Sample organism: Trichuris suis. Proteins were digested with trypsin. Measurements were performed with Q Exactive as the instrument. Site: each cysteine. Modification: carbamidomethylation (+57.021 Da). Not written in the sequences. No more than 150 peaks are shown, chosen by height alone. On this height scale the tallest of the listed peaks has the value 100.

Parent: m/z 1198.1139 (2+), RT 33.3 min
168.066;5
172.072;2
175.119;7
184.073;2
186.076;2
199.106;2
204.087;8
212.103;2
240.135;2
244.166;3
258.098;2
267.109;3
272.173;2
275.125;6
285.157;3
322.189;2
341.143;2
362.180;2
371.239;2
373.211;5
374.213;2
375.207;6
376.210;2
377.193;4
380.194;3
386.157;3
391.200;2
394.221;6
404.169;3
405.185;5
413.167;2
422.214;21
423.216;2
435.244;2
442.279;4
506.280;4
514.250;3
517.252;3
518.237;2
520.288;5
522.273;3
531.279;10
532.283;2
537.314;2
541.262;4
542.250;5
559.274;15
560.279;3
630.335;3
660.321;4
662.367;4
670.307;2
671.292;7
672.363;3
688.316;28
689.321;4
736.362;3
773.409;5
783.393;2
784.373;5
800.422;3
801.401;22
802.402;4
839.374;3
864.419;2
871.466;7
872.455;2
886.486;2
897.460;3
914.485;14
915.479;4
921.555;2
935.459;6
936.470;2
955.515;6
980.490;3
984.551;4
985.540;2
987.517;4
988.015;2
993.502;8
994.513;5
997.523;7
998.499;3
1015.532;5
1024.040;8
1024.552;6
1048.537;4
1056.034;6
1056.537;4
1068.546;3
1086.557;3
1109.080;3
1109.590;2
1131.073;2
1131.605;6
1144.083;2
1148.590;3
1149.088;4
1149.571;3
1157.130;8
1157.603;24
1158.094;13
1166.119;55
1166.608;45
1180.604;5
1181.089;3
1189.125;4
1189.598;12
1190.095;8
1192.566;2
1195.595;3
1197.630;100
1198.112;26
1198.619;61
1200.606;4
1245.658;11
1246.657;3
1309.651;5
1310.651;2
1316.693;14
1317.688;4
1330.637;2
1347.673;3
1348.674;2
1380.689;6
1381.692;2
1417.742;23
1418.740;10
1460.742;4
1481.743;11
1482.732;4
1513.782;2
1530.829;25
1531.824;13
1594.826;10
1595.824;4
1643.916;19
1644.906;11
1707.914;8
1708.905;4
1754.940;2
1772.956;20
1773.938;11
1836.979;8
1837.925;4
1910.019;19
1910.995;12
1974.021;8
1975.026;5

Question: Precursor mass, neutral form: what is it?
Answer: 2394.213 Da, which is the difference m/z − 1.00728 multiplied by 2.

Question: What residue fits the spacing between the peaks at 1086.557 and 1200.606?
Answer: The gap comes to 114.049. The residue that fits is asparagine (N), residue mass 114.043.

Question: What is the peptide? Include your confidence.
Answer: {"NGLHHEILTANFLAQTEALM[+15.9949]R": 0.99}

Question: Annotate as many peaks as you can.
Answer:
* 172.07 = b2
* 175.12 = y1
* 267.11 = int. HE
* 275.13 = int. HH
* 285.16 = b3
* 362.18 = int. HEI-H2O
* 371.24 = y3-CH4SO
* 380.19 = int. HEI
* 386.16 = int. HHE-H2O
* 394.22 = a4
* 404.17 = int. HHE
* 405.19 = b4-NH3
* 422.21 = b4
* 423.22 = b4 13C
* 435.24 = y3
* 442.28 = y4-CH4SO
* 506.28 = y4
* 517.25 = int. LHHE
* 531.28 = a5
* 532.28 = a5 13C
* 541.26 = b5-H2O
* 542.25 = b5-NH3
* 559.27 = b5
* 560.28 = b5 13C
* 660.32 = a6
* 670.31 = b6-H2O
* 671.29 = b6-NH3
* 672.36 = y6-CH4SO
* 688.32 = b6
* 689.32 = b6 13C
* 736.36 = y6
* 773.41 = a7
* 783.39 = b7-H2O
* 784.37 = b7-NH3
* 800.42 = y7-CH4SO
* 801.40 = b7
* 802.40 = b7 13C
* 864.42 = y7
* 871.47 = y8-CH4SO
* 872.46 = b16-NH3++
* 886.49 = a8
* 897.46 = b8-NH3
* 914.49 = b8
* 935.46 = y8
* 936.47 = y8 13C
* 955.52 = y17-CH4SO++
* 984.55 = y9-CH4SO
* 987.52 = y17++
* 988.02 = y17++ 13C
* 997.52 = b9-H2O
* 998.50 = b9-NH3
* 1015.53 = b9
* 1024.04 = y18-CH4SO++
* 1048.54 = y9
* 1056.03 = y18++
* 1056.54 = y18++ 13C
* 1068.55 = b10-H2O
* 1086.56 = b10
* 1166.12 = prec-CH4SO++
* 1189.13 = prec-H2O++
* 1189.60 = prec-NH3++
* 1190.10 = prec-NH3++ 13C
* 1195.60 = y10
* 1198.11 = prec++
* 1198.62 = prec++ 13C
* 1200.61 = b11
* 1245.66 = y11-CH4SO
* 1246.66 = y11-CH4SO 13C
* 1309.65 = y11
* 1310.65 = y11 13C
* 1316.69 = y12-CH4SO
* 1317.69 = y12-CH4SO 13C
* 1330.64 = b12-NH3
* 1347.67 = b12
* 1348.67 = b12 13C
* 1380.69 = y12
* 1381.69 = y12 13C
* 1417.74 = y13-CH4SO
* 1418.74 = y13-CH4SO 13C
* 1460.74 = b13
* 1481.74 = y13
* 1513.78 = b14-H2O
* 1530.83 = y14-CH4SO
* 1531.82 = y14-CH4SO 13C
* 1594.83 = y14
* 1595.82 = y14 13C
* 1643.92 = y15-CH4SO
* 1644.91 = y15-CH4SO 13C
* 1707.91 = y15
* 1708.91 = y15 13C
* 1772.96 = y16-CH4SO
* 1836.98 = y16
* 1910.02 = y17-CH4SO
* 1974.02 = y17
* 1975.03 = y17 13C

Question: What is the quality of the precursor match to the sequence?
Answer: The theoretical m/z is 1198.1130, which gives an error of +0.8 ppm.